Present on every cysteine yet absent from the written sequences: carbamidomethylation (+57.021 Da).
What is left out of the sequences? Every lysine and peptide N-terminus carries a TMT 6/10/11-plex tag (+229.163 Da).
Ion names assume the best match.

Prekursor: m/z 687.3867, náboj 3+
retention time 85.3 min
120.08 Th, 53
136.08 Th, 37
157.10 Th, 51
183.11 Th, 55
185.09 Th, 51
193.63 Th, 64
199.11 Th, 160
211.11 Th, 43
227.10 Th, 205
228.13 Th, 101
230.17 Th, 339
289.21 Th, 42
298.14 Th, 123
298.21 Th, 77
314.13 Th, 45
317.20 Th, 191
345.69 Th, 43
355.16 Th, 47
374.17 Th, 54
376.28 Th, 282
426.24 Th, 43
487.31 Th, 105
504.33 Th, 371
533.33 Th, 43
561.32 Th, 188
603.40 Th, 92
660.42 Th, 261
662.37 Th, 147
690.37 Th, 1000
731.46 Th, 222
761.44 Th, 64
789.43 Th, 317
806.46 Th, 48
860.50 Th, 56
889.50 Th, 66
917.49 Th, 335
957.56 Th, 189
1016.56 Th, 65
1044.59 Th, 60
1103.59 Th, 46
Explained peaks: y1 at 376.28, y2 at 504.33, y3 at 603.40, y4 at 660.42, y5 at 731.46, y6 at 860.50, y7 at 957.56, y8 at 1044.59, b1 at 317.20, b3 at 561.32, b4 at 690.37, b5 at 789.43, b6 at 917.49, b7 at 1016.56, b8 at 1103.59, y2-NH3 at 487.31, a1 at 289.21, a3 at 533.33, a4 at 662.37, a5 at 761.44, a6 at 889.50, int(GV) at 157.10, int(SP) at 185.09, int(PE-CO) at 199.11, int(PE) at 227.10, int(VQ) at 228.13, int(PEA) at 298.14, int(SPE) at 314.13, int(PEAG) at 355.16, int(PFE) at 374.17, imm F at 120.08, tag ion at 230.17
Top candidate: SPFEVQVSPEAGVQK
Confidence: secure, 99%
Competing matches: none in contention
Chemical formula: C87[13C]8H152N20[15N]2O28 | Calculated mass: 2059.1356 Da | Mass error: +1.3 ppm | Matched intensity: 93% | Bond coverage: 13 of 14 | Protein: Filamin-C (FLNC, Q14315) | Residues: 559-573 | Measured neutral mass: 2059.138 Da

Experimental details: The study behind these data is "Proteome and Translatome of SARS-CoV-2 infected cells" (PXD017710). Source species: Homo sapiens. The sample: run type: fraction series; material: cells; fraction: 4. The digestion used trypsin. Recorded with HCD fragmentation (instrument: Q Exactive HF).